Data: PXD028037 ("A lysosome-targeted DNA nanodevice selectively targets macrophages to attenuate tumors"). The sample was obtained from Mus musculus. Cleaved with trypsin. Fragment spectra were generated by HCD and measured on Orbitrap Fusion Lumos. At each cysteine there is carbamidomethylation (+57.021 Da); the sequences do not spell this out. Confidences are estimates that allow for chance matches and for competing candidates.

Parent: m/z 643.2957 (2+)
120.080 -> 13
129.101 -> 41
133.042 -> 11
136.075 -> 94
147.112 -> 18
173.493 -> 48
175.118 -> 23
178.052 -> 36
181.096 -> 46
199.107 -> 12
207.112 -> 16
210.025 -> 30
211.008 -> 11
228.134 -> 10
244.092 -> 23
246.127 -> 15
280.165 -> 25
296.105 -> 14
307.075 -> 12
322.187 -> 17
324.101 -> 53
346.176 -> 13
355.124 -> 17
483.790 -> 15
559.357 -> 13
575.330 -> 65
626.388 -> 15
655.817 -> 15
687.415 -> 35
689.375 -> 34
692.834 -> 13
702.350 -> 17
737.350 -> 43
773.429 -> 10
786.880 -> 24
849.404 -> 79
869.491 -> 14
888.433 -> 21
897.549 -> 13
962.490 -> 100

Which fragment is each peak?
175.118,y1 +R
322.187,y2 +F
575.330,y5 +PGV
689.375,y6 +N
849.404,y7 +C
962.490,y8 +L
324.101,b2 +YC
296.105,a2
120.080,F immonium
133.042,C(cam) immonium
136.075,Y immonium

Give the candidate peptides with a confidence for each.
YCLCNPGVFR - 0.99

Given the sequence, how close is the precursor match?
The theoretical m/z is 643.2945, which gives an error of +1.9 ppm.

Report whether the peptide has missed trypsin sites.
No missed sites.

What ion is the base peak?
Peak m/z 962.490 -> y8: the last 8 residues (LCNPGVFR), charge 1+.

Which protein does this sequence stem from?
Cytohesin-4 (Cyth4, Q80YW0), residues 171 to 180.